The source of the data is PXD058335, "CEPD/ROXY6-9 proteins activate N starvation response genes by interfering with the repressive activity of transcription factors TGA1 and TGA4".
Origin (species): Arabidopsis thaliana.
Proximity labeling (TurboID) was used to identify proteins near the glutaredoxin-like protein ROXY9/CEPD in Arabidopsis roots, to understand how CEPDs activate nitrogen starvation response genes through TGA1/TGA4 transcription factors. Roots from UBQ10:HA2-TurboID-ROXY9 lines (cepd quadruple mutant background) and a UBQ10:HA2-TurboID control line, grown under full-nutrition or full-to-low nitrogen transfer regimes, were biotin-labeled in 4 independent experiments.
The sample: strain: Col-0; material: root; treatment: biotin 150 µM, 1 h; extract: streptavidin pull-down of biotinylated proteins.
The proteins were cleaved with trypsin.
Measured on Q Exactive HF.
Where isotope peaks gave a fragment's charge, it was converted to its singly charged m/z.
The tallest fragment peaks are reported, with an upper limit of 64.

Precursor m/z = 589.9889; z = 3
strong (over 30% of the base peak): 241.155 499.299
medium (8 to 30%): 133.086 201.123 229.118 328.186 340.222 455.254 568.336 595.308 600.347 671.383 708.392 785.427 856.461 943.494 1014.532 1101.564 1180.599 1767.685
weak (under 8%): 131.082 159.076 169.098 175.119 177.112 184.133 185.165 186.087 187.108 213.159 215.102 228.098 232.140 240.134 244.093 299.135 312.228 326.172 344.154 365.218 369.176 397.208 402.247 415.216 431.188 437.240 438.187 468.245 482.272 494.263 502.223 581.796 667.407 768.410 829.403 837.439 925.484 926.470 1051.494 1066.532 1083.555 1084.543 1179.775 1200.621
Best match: (+27.99)-VLVDIVSASANATPGLGR, 0.80; else something else, 0.20
Ions assigned: 131.082 (internal SA-CO) | 159.076 (internal SA) | 169.098 (internal VS-H2O) | 175.119 (y1) | 186.087 (internal AN) | 187.108 (internal VS) | 201.123 (internal DI-CO) | 213.159 (a2) | 215.102 (internal VD) | 229.118 (internal DI) | 232.140 (y2) | 241.155 (b2) | 312.228 (a3) | 328.186 (internal LVD) | 340.222 (b3) | 344.154 (internal ASAN) | 402.247 (y4) | 415.216 (internal DIVS) | 437.240 (b4-H2O) | 455.254 (b4) | 482.272 (y5-NH3) | 499.299 (y5) | 568.336 (b5) | 600.347 (y6) | 667.407 (b6) | 671.383 (y7) | 785.427 (y8) | 856.461 (y9) | 925.484 (y10-H2O) | 926.470 (y10-NH3) | 943.494 (y10) | 1014.532 (y11) | 1083.555 (y12-H2O) | 1084.543 (y12-NH3) | 1101.564 (y12)